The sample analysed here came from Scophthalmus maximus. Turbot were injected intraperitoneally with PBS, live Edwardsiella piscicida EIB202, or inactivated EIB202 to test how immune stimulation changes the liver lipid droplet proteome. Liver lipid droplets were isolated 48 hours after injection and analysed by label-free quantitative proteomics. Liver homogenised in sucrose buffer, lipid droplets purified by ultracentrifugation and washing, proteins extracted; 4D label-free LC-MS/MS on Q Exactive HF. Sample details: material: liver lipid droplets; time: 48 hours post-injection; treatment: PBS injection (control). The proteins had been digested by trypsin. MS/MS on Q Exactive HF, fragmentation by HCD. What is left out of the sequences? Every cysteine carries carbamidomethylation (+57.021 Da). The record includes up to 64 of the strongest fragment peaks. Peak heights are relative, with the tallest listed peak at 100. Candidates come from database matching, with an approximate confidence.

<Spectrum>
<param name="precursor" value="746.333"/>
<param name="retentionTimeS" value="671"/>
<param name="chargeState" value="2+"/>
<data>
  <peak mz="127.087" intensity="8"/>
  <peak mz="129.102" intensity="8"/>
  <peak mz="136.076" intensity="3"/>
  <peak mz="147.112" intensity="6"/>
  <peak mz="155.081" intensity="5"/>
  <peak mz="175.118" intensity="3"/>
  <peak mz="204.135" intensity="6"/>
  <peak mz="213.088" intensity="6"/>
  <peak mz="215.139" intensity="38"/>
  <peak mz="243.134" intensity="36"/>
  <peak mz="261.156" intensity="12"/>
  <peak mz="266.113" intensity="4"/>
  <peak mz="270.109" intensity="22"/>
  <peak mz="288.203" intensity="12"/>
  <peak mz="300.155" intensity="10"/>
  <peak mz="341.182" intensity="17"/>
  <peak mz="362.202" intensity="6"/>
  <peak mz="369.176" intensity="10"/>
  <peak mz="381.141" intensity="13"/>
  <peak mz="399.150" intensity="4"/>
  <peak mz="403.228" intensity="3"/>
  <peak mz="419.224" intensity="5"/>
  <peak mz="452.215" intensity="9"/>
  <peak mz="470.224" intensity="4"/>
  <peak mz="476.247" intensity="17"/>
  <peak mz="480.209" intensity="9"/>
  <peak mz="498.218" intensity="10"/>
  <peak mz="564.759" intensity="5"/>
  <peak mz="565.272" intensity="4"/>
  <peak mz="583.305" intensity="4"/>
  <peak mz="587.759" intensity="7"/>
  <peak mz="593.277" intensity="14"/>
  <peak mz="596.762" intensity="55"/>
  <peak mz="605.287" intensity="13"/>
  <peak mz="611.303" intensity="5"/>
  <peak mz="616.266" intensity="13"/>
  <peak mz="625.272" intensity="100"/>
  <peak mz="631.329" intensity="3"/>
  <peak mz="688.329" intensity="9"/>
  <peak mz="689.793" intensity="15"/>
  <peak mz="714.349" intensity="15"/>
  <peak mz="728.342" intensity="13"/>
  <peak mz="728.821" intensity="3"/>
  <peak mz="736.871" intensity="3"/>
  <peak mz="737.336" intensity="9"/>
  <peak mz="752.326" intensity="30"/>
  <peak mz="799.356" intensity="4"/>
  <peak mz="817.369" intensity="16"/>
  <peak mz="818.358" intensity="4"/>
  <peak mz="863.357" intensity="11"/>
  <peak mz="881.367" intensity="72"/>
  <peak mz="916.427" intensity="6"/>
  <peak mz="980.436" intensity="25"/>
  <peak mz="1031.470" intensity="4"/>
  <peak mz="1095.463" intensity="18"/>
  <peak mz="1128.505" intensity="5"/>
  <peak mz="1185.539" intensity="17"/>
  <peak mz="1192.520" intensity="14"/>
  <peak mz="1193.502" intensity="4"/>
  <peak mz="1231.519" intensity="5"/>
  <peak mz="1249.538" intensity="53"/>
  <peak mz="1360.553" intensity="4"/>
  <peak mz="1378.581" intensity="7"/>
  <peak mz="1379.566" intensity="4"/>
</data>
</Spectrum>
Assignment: IEGPDVEM[+15.9949]EGGTGGK
Probability correct: 99%
Next best: nothing close
Mods: oxidation on M8 | Share of listed intensity explained: 82% | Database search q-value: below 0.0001 | Precursor neutral mass: 1490.651 Da | Order not shown by the fragments: none
Peak annotations:
GP-CO internal 127.087
y1-H2O 129.102
y1 147.112
GP internal 155.081
y2 204.135
PD internal 213.088
a2 215.139
b2 243.134
y3 261.156
GPD internal 270.109
b3 300.155
y4 362.202
GPDV internal 369.176
EGPD internal 399.150
y5 419.224
y6 476.247
y12-CH4SO++ 564.759
a6 583.305
y12-H2O++ 587.759
y13-CH4SO++ 593.277
y12++ 596.762
y7 605.287
b6 611.303
y13-H2O++ 616.266
y13++ 625.272
y8-CH4SO 688.329
y14++ 689.793
prec-H2O++ 737.336
y8 752.326
y9-CH4SO 817.369
y9-H2O 863.357
y9 881.367
y10 980.436
y11-CH4SO 1031.470
y11 1095.463
y13-CH4SO 1185.539
y12 1192.520
b12 1231.519
y13 1249.538
y14 1378.581